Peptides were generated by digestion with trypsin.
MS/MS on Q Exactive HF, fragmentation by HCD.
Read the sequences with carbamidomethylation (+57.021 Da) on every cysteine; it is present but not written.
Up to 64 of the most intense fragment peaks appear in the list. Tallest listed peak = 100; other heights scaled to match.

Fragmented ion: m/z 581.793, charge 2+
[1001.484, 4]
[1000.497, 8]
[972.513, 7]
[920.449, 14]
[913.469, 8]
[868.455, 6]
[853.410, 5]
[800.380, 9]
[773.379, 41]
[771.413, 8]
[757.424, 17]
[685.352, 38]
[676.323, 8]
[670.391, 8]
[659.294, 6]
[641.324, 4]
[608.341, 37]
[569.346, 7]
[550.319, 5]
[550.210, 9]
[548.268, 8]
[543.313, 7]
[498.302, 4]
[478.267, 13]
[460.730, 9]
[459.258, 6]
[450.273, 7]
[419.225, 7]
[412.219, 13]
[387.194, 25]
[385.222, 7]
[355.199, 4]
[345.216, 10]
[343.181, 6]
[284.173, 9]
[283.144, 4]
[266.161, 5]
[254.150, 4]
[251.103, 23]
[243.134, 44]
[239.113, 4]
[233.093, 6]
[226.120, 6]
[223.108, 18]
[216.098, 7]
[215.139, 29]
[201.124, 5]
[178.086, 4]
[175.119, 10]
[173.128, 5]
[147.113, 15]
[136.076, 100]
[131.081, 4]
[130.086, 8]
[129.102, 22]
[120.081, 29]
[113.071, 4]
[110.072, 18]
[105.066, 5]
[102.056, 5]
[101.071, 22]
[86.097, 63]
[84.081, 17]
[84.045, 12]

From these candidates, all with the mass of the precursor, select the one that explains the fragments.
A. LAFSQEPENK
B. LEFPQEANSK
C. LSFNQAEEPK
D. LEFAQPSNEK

B fits best. b and y ions matched: 4 for A, 9 for B, 2 for C and 6 for D.

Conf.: 0.99
Peak assignments: 86.097 = imm L/I; 243.134 = b(2); 773.379 = y(7); 120.081 = imm F; 215.139 = a(2); 387.194 = y(7)²⁺; 101.071 = imm Q; 129.102 = y(1)-H2O; 84.081 = imm K-NH3; 147.113 = y(1); 920.449 = y(8); 84.045 = imm E-H2O; 460.730 = y(8)²⁺; 130.086 = y(1)-NH3; 548.268 = y(5); 676.323 = y(6); 419.225 = y(4); 659.294 = y(6)-NH3; 102.056 = imm E